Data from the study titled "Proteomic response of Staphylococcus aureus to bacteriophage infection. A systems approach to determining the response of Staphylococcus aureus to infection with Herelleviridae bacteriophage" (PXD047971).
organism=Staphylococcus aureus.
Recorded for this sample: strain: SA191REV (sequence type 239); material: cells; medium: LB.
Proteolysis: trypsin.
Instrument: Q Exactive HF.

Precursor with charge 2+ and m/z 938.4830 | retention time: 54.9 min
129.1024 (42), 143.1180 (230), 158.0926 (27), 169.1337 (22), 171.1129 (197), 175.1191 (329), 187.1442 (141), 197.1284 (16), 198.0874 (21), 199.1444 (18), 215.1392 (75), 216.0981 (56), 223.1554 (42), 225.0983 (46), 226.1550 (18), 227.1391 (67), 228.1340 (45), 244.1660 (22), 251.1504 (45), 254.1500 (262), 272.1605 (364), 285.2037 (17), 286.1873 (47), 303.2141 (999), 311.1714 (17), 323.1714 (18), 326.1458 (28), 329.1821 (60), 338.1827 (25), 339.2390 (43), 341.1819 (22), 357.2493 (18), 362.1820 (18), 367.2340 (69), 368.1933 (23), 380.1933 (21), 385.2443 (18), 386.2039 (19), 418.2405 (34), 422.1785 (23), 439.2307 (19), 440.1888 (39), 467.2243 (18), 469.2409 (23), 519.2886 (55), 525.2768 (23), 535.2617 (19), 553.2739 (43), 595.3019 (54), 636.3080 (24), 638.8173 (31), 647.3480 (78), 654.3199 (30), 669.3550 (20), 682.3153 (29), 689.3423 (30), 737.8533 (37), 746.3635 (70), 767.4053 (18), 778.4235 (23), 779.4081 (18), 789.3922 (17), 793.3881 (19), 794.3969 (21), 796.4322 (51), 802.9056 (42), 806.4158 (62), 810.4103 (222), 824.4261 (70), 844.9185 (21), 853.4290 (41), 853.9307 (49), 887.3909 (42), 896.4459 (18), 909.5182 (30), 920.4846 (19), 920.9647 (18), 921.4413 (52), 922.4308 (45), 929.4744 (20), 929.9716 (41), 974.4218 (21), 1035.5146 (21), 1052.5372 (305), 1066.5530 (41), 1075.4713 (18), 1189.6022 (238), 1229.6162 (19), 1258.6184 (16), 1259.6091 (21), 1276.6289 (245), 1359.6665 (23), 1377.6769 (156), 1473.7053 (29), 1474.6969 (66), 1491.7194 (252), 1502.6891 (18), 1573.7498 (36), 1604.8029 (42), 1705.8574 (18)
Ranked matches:
1. GITINTSHIEYQTDKR (confident, 99%)
PTMs: none
Molecular formula: C80H130N24O28
Monoisotopic mass: 1874.9486 Da
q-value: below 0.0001
Source protein: Elongation factor Tu (tuf, P64028)
Protein's organism: Staphylococcus aureus
Measured neutral mass: 1874.951 Da
Peak identities: y1 = 175.1191 | y2 = 303.2141 | y3 = 418.2405 | y4 = 519.2886 | y5 = 647.3480 | y6 = 810.4103 | y8 = 1052.5372 | y9 = 1189.6022 | y9(2+) = 595.3019 | y10 = 1276.6289 | y10(2+) = 638.8173 | y11 = 1377.6769 | y11(2+) = 689.3423 | y12 = 1491.7194 | y12(2+) = 746.3635 | y13 = 1604.8029 | y13(2+) = 802.9056 | y14 = 1705.8574 | y14(2+) = 853.4290 | b2 = 171.1129 | b3 = 272.1605 | b4 = 385.2443 | b8 = 824.4261 | b10 = 1066.5530 | b11 = 1229.6162 | b14 = 1573.7498 | y1-NH3 = 158.0926 | y2-H2O = 285.2037 | y2-NH3 = 286.1873 | y6-NH3 = 793.3881 | y7-H2O = 921.4413 | y7-NH3 = 922.4308 | y8-NH3 = 1035.5146 | y10-H2O = 1258.6184 | y10-NH3 = 1259.6091 | y11-H2O = 1359.6665 | y12-H2O = 1473.7053 | y12-NH3 = 1474.6969 | y12-NH3(2+) = 737.8533 | y13-NH3(2+) = 794.3969 | y14-NH3(2+) = 844.9185 | b3-H2O = 254.1500 | b4-H2O = 367.2340 | b7-H2O = 669.3550 | b8-H2O = 806.4158 | b9-NH3 = 920.4846 | a2 = 143.1180 | a3 = 244.1660 | a4 = 357.2493 | a8 = 796.4322 | precursor-H2O(2+) = 929.4744 | precursor-NH3(2+) = 929.9716 | internal-IT-CO = 187.1442 | internal-IT-H2O = 197.1284 | internal-NT-H2O = 198.0874 | internal-IT = 215.1392 | internal-NT = 216.0981 | internal-HI-CO = 223.1554 | internal-SH = 225.0983 | internal-IN = 228.1340 | internal-HI = 251.1504 | internal-TIN-H2O = 311.1714 | internal-TSH = 326.1458 | internal-TIN = 329.1821 | internal-SHI = 338.1827 | internal-HIE-H2O = 362.1820 | internal-HIE = 380.1933 | internal-TSHI = 439.2307 | internal-NTSH = 440.1888 | internal-SHIE = 467.2243 | y14(2+) isotope = 853.9307